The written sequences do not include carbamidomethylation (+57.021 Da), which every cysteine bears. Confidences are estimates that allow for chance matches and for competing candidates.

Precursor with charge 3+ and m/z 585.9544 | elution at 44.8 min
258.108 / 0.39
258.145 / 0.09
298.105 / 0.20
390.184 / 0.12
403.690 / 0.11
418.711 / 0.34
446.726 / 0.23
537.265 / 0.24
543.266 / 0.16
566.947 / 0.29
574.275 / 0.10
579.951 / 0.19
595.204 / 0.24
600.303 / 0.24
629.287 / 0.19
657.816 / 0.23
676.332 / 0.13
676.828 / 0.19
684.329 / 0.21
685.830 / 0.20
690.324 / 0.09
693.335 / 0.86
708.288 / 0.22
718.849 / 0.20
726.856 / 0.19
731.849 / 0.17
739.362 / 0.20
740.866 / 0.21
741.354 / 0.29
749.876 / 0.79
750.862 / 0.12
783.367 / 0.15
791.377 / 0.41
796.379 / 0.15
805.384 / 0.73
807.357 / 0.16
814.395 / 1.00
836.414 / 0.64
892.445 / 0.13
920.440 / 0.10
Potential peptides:
#1 GAEIADIVLPGAAYTEK, carrying a calcium ion in place of two protons (+37.947 Da) at an undetermined site, probability 0.90
Peak identities:
b_3	258.108
y_2-18	258.145
y_8^2	418.711
y_15^3	543.266
y_16^3	566.947
prec-18^3	579.951
b_6	595.204
y_12^2	657.816
y_13-18^2	684.329
y_13^2	693.335
b_7	708.288
y_7	739.362
y_14-18^2	740.866
y_14^2	749.876
b_8	807.357
y_15^2	814.395
y_8	836.414
a_9	892.445
b_9	920.440

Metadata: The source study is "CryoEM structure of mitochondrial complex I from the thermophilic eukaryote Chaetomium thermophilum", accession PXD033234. Derived from Thermochaetoides thermophila. Sample conditions: material: purified mitochondrial complex I. Digestion: trypsin. Spectra were recorded on Orbitrap Fusion Lumos using HCD fragmentation.